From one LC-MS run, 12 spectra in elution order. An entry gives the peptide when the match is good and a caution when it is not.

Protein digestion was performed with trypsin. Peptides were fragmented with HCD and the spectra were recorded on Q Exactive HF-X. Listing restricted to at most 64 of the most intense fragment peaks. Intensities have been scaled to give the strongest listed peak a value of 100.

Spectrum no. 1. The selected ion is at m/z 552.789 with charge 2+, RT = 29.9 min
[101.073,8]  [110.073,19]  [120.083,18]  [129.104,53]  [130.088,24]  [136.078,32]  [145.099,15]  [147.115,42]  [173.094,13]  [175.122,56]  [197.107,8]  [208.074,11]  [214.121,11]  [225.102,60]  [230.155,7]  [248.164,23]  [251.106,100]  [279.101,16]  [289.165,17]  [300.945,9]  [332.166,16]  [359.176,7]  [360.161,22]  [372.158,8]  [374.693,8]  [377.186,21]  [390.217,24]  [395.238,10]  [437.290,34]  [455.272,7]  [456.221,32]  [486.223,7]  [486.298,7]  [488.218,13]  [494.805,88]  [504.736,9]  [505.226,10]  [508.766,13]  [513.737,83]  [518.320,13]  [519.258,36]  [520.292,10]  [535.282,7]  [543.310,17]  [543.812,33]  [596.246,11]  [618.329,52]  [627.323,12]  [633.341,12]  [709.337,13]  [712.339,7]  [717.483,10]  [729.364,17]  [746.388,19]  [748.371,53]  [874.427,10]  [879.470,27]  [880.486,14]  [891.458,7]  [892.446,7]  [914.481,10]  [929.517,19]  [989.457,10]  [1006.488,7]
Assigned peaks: y1 at 147.115; y2 at 248.164; y3 at 395.238; y7 at 879.470; y8++ at 508.766; b2 at 225.102; b5 at 596.246; b6 at 709.337; y1-H2O at 129.104; y1-NH3 at 130.088; y2-H2O at 230.155; a2 at 197.107; immonium Q at 101.073; immonium H at 110.073; immonium F at 120.083
Proposed peptides:
#1 SHNQELFTK selected as M+1 [very high, 99%]
Calculated mass: 1102.5407 Da
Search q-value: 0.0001
Taxon: Carnobacterium maltaromaticum

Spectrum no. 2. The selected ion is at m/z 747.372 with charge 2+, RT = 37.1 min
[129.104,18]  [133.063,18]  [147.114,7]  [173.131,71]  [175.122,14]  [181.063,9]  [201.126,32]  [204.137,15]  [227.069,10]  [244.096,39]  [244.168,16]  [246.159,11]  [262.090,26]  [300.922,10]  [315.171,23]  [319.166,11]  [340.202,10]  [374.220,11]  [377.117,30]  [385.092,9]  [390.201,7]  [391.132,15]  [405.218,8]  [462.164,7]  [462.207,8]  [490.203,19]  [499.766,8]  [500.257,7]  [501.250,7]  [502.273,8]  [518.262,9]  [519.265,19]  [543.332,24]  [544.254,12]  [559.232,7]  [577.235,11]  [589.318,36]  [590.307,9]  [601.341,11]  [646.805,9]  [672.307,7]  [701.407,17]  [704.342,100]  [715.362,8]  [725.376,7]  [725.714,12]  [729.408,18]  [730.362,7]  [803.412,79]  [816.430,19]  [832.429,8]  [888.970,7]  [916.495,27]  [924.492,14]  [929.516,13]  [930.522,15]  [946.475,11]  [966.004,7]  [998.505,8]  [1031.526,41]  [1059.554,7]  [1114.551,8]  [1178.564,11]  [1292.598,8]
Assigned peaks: y1 at 175.122; y2 at 246.159; y3 at 374.220; y5 at 589.318; y6 at 704.342; y7 at 803.412; y8 at 916.495; y9 at 1031.526; y10 at 1178.564; y11 at 1292.598; y11++ at 646.805; b2 at 201.126; b3 at 315.171; b4 at 462.207; b5 at 577.235; b5-H2O at 559.232; b6-H2O at 672.307; a2 at 173.131; int NM[Oxidation] at 262.090; int NM[Oxidation]D at 377.117; int INM[Oxidation]D at 490.203
Proposed peptides:
#1 SINM[Oxidation]DLVDSQQAR selected as M+1 [very high, 99%]
Calculated mass: 1491.6988 Da
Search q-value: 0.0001

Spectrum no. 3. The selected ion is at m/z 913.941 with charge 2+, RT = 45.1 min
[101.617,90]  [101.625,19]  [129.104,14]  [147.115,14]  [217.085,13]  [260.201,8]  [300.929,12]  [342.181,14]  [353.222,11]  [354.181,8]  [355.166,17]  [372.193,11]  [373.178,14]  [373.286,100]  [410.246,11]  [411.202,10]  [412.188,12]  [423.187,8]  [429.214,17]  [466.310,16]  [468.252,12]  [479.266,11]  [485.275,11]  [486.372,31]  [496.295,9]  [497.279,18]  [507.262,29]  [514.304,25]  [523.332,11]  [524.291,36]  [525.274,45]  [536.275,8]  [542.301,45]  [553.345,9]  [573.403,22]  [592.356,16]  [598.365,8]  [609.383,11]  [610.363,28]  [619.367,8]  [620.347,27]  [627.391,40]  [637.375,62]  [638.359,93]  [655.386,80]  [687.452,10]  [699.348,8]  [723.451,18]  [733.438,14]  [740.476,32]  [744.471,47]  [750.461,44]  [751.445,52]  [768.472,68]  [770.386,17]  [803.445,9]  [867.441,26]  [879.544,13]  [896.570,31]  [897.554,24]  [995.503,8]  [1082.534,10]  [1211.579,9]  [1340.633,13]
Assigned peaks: y1 at 147.115; y5 at 699.348; y6 at 770.386; y7 at 867.441; y9 at 1082.534; y10 at 1211.579; y11 at 1340.633; b4 at 373.178; y7-CH4SO at 803.445; b4-H2O at 355.166; b5-H2O at 468.252; a2 at 129.104
Proposed peptides:
#1 GVSEIEENTPAYLM[Oxidation]EK selected as M+1 [high, 90%]
Calculated mass: 1824.8451 Da
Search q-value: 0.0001

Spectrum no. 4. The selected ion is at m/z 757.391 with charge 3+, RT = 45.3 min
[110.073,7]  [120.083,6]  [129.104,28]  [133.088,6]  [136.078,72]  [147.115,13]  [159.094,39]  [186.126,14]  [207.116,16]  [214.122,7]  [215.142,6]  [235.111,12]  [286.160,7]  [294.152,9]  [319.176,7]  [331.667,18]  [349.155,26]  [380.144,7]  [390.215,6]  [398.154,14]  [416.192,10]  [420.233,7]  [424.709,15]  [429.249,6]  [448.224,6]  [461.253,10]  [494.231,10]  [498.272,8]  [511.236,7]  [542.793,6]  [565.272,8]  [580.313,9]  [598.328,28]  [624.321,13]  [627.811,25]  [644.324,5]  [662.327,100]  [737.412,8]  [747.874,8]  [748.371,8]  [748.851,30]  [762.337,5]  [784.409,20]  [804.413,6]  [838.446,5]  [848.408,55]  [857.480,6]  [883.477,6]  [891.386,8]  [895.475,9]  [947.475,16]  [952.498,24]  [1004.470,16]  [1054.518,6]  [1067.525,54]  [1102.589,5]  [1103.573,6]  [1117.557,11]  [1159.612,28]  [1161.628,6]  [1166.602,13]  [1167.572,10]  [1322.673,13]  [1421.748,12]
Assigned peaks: y1 at 147.115; y2 at 294.152; y4 at 494.231; y5 at 565.272; y6 at 662.327; y6++ at 331.667; y7 at 848.408; y7++ at 424.709; y8 at 947.475; y10 at 1167.572; b8 at 857.480; b8++ at 429.249; b11 at 1102.589; b12 at 1159.612; b12++ at 580.313; b13 at 1322.673; b14 at 1421.748; b15++ at 804.413; y1-H2O at 129.104; y6-CH4SO at 598.328; y7-CH4SO at 784.409; y7-NH3++ at 416.192; y8-CH4SO at 883.477; y10-CH4SO at 1103.573; y14-NH3++ at 748.851; b11-H2O++ at 542.793; int VW at 286.160; immonium Y at 136.078; immonium W at 159.094
Proposed peptides:
#1 KIATQDVTSSAGYVWPAAEM[Oxidation]K selected as M+1 [very high, 99%]
Calculated mass: 2268.1096 Da
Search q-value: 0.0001
Taxon: Carnobacterium maltaromaticum

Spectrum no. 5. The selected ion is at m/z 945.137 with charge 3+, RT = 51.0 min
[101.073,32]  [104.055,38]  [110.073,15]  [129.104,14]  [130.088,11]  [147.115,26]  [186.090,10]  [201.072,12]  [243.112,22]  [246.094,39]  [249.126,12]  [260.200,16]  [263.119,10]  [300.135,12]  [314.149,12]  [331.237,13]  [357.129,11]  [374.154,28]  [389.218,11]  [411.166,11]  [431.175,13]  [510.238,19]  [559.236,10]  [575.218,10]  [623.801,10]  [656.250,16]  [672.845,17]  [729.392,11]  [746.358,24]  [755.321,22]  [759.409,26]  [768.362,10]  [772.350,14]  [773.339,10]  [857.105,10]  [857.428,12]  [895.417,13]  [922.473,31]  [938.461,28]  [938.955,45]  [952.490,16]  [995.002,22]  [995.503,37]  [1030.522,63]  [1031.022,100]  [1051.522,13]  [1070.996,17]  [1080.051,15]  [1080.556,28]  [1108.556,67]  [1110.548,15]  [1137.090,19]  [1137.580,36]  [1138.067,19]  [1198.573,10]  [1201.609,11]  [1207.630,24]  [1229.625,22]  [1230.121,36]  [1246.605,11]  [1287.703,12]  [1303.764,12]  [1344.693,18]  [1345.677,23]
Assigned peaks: y1 at 147.115; y2 at 260.200; y3 at 331.237; y7 at 759.409; y8 at 922.473; y9 at 1108.556; y10 at 1207.630; y11 at 1344.693; y11++ at 672.845; y12++ at 729.392; y16++ at 938.461; y17++ at 995.002; y18++ at 1030.522; y19++ at 1080.051; y20++ at 1137.090; y22++ at 1229.625; b2 at 246.094; b3 at 374.154; b4 at 431.175; b5 at 559.236; b7 at 772.350; y1-H2O at 129.104; y1-NH3 at 130.088; b3-NH3 at 357.129; b6-NH3 at 656.250; b7-NH3 at 755.321; int QG at 186.090; int NQ at 243.112; int NQG at 300.135; int QGQ at 314.149; immonium Q at 101.073; immonium M at 104.055; immonium H at 110.073; y16++ isotope at 938.955; y17++ isotope at 995.503; y18++ isotope at 1031.022; y19++ isotope at 1080.556; y22++ isotope at 1230.121
Proposed peptides:
#1 MNQGQNVALSTDDIHVWYGQNEAIK selected as M+2 [very high, 98%]
Calculated mass: 2830.3344 Da
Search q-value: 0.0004
Taxon: Carnobacterium maltaromaticum

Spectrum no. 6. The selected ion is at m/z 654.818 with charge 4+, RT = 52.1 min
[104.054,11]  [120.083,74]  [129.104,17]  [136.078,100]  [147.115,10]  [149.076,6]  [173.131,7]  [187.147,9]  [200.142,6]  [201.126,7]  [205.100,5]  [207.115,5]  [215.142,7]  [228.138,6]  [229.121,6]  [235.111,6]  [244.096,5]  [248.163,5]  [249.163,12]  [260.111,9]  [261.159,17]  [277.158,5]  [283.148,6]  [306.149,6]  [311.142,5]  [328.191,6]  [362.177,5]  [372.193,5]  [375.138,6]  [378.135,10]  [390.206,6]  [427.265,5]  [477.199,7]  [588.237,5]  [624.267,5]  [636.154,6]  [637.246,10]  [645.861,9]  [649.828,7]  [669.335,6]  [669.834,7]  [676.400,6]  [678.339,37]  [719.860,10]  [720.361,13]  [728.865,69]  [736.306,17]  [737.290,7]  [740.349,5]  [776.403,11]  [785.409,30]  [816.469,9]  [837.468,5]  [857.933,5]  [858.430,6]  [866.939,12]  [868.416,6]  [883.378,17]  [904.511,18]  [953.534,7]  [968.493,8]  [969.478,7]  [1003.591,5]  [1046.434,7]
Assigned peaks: y1 at 147.115; y2 at 261.159; y3 at 390.206; y7 at 816.469; y8 at 953.534; y11++ at 649.828; y12++ at 678.339; y13++ at 728.865; y14++ at 785.409; y15++ at 866.939; b2 at 260.111; b3 at 375.138; b6 at 736.306; b7 at 883.378; b8 at 1046.434; y1-H2O at 129.104; y3-H2O at 372.193; y12-H2O++ at 669.335; y12-NH3++ at 669.834; y13-H2O++ at 719.860; y14-H2O++ at 776.403; y15-H2O++ at 857.933; y15-NH3++ at 858.430; int LT-CO at 187.147; int LT at 215.142; int QD at 244.096; int YL-CO at 249.163; int YL at 277.158; int FY-CO at 283.148; int FY at 311.142; int FDV at 362.177; int DFD at 378.135; immonium M at 104.054; immonium F at 120.083; immonium Y at 136.078; y13-H2O++ isotope at 720.361
Proposed peptides:
#1 MQDFDVFYLTGTDEHGQKIENK selected as M+1 [very high, 99%]
Calculated mass: 2614.2010 Da
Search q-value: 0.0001
Taxon: Carnobacterium maltaromaticum

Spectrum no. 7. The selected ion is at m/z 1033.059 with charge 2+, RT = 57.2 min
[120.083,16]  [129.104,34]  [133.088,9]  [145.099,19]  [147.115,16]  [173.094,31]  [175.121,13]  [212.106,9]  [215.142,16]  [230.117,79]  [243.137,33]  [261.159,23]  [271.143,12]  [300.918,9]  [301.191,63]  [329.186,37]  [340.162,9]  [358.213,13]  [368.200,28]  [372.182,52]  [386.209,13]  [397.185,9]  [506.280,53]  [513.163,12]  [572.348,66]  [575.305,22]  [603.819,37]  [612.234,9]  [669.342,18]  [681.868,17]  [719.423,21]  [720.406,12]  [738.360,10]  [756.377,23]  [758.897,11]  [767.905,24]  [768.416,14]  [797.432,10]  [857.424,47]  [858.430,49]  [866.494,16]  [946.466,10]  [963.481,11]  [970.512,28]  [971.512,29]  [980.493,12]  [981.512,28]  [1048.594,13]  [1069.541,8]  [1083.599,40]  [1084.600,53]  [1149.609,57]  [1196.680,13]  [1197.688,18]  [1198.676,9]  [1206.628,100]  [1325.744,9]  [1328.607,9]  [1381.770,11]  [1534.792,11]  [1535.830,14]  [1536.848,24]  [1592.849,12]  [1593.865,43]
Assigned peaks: y1 at 175.121; y4 at 506.280; y5 at 669.342; y6 at 756.377; y7 at 857.424; y8 at 970.512; y9 at 1083.599; y10 at 1196.680; y13 at 1535.830; y13++ at 768.416; y14 at 1592.849; b2 at 243.137; b3 at 372.182; y6-H2O at 738.360; b9-NH3 at 963.481; a2 at 215.142; int VGPN at 368.200; int GPNQ at 397.185; immonium F at 120.083; y7 isotope at 858.430; y8 isotope at 971.512; y9 isotope at 1084.600; y10 isotope at 1197.688; y14 isotope at 1593.865
Proposed peptides:
#1 IEEVGPNQILITSYPSFR selected as M+2 [moderate, 65%]
#2 IEEVGPN[Deamidated]QILITSYPSFR selected as M+1 [very low, 15%]
#3 IEEVGPNQ[Deamidated]ILITSYPSFR selected as M+1 [very low, 15%]
The extra dalton could be deamidation or an isotope peak.
Taxon: Carnobacterium maltaromaticum

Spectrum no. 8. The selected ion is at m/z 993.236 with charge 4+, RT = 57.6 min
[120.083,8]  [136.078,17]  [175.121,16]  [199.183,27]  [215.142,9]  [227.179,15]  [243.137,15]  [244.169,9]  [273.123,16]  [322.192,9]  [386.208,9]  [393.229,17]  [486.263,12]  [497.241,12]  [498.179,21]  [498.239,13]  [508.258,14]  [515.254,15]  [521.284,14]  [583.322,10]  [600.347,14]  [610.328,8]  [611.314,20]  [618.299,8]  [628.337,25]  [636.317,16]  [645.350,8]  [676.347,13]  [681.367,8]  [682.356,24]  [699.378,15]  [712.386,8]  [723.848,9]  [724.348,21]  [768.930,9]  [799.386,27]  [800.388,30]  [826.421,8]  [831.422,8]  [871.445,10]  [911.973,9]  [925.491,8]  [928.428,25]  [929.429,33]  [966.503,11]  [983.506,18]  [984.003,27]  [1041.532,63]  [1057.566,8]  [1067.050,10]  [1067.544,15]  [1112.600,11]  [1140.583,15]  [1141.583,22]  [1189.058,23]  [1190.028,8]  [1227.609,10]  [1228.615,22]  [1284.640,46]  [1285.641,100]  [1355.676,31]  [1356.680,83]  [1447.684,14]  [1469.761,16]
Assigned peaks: y2 at 244.169; y7 at 831.422; y9++ at 521.284; y10 at 1112.600; b5 at 645.350; b11++ at 628.337; b13++ at 712.386; b14++ at 768.930; b19++ at 1067.544; y5-H2O at 583.322; immonium F at 120.083; immonium Y at 136.078
Proposed peptides:
#1 RLYPDIHFGVGPAIDN[Deamidated]GFYYDTDTEAPITEEDLPK [low, 55%]
#2 RLYPDIHFGVGPAIDNGFYYDTDTEAPITEEDLPK selected as M+1 [very low, 35%]
The extra dalton could be deamidation or an isotope peak.
Taxon: Carnobacterium maltaromaticum

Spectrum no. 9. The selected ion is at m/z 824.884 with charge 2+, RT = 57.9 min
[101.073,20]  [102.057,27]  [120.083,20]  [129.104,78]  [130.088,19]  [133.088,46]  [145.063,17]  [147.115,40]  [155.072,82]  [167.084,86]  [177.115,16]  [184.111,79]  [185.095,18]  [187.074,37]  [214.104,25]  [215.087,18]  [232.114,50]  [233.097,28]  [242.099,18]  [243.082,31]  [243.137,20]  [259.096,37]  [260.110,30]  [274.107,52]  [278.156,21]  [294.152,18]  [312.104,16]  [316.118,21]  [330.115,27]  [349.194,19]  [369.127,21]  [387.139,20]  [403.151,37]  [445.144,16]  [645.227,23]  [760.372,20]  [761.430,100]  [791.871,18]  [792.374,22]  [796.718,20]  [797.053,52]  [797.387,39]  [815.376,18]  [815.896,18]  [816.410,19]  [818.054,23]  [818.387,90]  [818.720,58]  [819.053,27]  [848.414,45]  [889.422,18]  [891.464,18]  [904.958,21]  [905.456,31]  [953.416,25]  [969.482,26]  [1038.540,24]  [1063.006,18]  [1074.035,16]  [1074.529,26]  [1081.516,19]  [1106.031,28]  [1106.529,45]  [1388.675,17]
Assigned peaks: y1 at 147.115; y7 at 891.464; y8 at 1038.540; y1-NH3 at 130.088; b2-H2O at 243.082; b3-H2O at 330.115; b4-H2O at 445.144; a1 at 102.057; a2 at 233.097; precursor-H2O++ at 815.376; immonium F at 120.083
Proposed peptides:
#1 EMSDFFEEMLNKK selected as M+1 [moderate, 65%]

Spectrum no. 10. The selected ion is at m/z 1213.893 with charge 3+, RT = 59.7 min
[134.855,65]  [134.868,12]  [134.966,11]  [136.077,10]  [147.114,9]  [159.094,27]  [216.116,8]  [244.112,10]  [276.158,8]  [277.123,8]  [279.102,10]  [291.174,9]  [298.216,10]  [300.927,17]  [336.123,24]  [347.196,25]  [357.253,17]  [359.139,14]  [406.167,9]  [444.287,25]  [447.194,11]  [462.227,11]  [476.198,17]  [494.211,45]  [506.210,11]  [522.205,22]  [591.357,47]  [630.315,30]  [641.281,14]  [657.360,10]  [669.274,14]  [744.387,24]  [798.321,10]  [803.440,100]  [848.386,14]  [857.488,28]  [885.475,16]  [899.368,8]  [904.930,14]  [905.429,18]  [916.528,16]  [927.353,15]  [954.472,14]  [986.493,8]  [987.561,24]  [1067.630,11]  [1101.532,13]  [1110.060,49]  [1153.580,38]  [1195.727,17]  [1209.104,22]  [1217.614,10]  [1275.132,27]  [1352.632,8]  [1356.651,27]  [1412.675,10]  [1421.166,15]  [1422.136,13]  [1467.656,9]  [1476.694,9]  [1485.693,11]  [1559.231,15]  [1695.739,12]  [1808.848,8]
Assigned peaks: y1 at 147.114; y2 at 276.158; y3 at 347.196; y4 at 462.227; y6 at 630.315; y9 at 986.493; y12 at 1352.632; y13 at 1467.656; y15++ at 848.386; y16 at 1808.848; y16++ at 904.930; y17++ at 954.472; y20++ at 1110.060; y21++ at 1153.580; y22++ at 1217.614; y23++ at 1275.132; y24++ at 1356.651; y25++ at 1421.166; y26++ at 1485.693; y27++ at 1559.231; b2 at 279.102; b3 at 336.123; b4 at 522.205; b5 at 669.274; b6 at 798.321; b7 at 927.353; y20-NH3++ at 1101.532; y22-NH3++ at 1209.104; y25-NH3++ at 1412.675; y26-H2O++ at 1476.694; a4 at 494.211; a5 at 641.281; a7 at 899.368; int DGW at 359.139; int FEE at 406.167; int DGWF at 506.210; immonium Y at 136.077; immonium W at 159.094; y16++ isotope at 905.429
Proposed peptides:
#1 YDGWFEEYDQSPTLVIDIDNHDLENPADAEK selected as M+1 [very high, 99%]
Calculated mass: 3637.6009 Da
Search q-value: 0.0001
Taxon: Carnobacterium maltaromaticum

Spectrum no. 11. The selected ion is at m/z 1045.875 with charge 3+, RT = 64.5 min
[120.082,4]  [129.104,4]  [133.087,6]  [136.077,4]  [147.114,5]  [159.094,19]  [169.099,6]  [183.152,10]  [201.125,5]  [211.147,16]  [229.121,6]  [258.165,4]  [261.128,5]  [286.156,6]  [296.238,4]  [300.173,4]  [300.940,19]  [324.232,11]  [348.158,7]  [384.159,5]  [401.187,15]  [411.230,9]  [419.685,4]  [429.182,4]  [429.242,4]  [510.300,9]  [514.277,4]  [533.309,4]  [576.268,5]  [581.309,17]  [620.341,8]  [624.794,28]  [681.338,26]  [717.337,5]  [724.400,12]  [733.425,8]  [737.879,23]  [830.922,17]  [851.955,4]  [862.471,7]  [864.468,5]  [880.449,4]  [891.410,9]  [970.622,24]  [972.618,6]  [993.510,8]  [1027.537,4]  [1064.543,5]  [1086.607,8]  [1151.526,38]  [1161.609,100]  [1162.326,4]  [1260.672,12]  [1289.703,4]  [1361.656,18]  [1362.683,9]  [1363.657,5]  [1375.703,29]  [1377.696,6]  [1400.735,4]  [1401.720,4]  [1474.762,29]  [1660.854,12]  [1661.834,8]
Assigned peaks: y5 at 533.309; y6 at 620.341; y7 at 733.425; y8 at 862.471; y9 at 993.510; y10 at 1064.543; y11 at 1161.609; y11++ at 581.309; y12 at 1260.672; y13 at 1375.703; y14 at 1474.762; y15 at 1660.854; b6 at 717.337; b8 at 891.410; b10 at 1151.526; b10++ at 576.268; b11++ at 624.794; b12 at 1361.656; b12++ at 681.338; b13++ at 737.879; b14++ at 830.922; b15++ at 880.449; y4-NH3 at 429.242; int PA at 169.099; int PL-CO at 183.152; int IS at 201.125; int PL at 211.147; int PY at 261.128; int WV at 286.156; int IW at 300.173; int PLI at 324.232; int SPY at 348.158; int WVD at 401.187; int VDVP at 411.230; int PAME at 429.182; immonium Y at 136.077; immonium W at 159.094
Proposed peptides:
#1 RPNYADSSPYPLIWVDVPAMEISSTGLR selected as M+1 [very high, 99%]
Calculated mass: 3133.5543 Da
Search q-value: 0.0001
Taxon: Carnobacterium maltaromaticum

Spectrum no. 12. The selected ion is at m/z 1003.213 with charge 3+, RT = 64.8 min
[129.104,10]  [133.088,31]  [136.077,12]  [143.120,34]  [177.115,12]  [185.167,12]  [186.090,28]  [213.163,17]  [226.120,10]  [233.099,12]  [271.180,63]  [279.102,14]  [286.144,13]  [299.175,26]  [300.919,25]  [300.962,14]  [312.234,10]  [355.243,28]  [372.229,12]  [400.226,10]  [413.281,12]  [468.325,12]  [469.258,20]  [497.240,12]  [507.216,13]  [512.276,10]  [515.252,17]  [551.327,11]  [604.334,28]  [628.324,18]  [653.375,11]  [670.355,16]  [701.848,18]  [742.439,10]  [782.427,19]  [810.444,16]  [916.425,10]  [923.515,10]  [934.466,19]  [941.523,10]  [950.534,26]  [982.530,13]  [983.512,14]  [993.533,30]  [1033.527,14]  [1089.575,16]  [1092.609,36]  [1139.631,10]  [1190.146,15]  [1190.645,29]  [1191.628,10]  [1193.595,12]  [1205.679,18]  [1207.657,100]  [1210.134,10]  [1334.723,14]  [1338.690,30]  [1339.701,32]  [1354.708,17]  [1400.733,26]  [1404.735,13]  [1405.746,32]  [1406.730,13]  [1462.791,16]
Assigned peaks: y4 at 469.258; y6 at 653.375; y7 at 782.427; y9 at 982.530; y11 at 1207.657; y11++ at 604.334; y12 at 1338.690; y19++ at 983.512; y21++ at 1089.575; b3 at 186.090; b4 at 299.175; b5 at 400.226; b6 at 515.252; b7 at 628.324; b10 at 941.523; y1-H2O at 129.104; y10-H2O at 1092.609; y11-NH3 at 1190.645; b6-H2O at 497.240; b9-H2O at 810.444; b10-H2O at 923.515; a4 at 271.180; a5 at 372.229; int VLV at 312.234; int TVLV at 413.281; y12 isotope at 1339.701
Proposed peptides:
#1 GAGITDITVLVVAADDGVMPQTVEAINHAK selected as M+2 [high, 90%]
Calculated mass: 3004.5539 Da
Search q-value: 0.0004
Taxon: Carnobacterium maltaromaticum